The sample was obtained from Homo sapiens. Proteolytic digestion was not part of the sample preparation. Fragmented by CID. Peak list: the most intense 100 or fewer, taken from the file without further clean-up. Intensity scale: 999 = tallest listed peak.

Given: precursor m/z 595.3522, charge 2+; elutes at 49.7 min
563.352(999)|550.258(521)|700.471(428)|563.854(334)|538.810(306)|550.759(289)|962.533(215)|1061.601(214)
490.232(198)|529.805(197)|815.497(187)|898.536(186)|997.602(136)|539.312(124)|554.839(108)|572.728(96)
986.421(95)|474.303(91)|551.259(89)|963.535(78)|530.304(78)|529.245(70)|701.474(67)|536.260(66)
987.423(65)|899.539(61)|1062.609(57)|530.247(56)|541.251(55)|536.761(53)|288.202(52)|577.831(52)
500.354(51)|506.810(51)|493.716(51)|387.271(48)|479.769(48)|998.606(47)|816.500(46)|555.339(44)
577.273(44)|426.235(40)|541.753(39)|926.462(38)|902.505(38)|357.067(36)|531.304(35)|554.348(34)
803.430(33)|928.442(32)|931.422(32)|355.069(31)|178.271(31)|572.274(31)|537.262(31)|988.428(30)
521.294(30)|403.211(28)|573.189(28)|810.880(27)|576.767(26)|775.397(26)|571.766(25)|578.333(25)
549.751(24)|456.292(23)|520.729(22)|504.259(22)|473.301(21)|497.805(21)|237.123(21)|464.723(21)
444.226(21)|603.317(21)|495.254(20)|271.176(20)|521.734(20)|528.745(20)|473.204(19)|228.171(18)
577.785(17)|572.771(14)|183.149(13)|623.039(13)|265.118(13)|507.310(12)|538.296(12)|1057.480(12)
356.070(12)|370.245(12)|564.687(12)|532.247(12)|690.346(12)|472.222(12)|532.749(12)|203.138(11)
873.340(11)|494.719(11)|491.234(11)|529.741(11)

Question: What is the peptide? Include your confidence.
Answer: KVM(ox)DLSIVRL (prob. 99%)

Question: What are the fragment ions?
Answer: 288.20: y2, 387.27: y3, 500.35: y4, 700.47: y6, 815.50: y7, 962.53: y8, 1061.60: y9, 228.17: b2, 490.23: b4, 603.32: b5, 690.35: b6, 803.43: b7, 902.51: b8, 529.81: b9^2+, 271.18: y2-17, 370.25: y3-17, 898.54: y8-64, 997.60: y9-64, 426.24: b4-64, 472.22: b4-18, 473.20: b4-17, 521.29: b9-17^2+, 563.35: parent-64^2+, 456.29: int SIVR, 491.23: b4 isotope, 530.30: b9^2+ isotope, 563.85: parent-64^2+ isotope, 701.47: y6 isotope, 816.50: y7 isotope, 899.54: y8-64 isotope, 963.54: y8 isotope, 998.61: y9-64 isotope, 1062.61: y9 isotope

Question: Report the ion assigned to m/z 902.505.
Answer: m/z 902.505, ion b8, the first 8 residues (KVMDLSIV), charge 1+.

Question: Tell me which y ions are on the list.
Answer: y2, y3, y4, y6, y7, y8 and y9.

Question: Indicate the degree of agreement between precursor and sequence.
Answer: Using the theoretical m/z of 595.3523, one obtains an error of -0.2 ppm.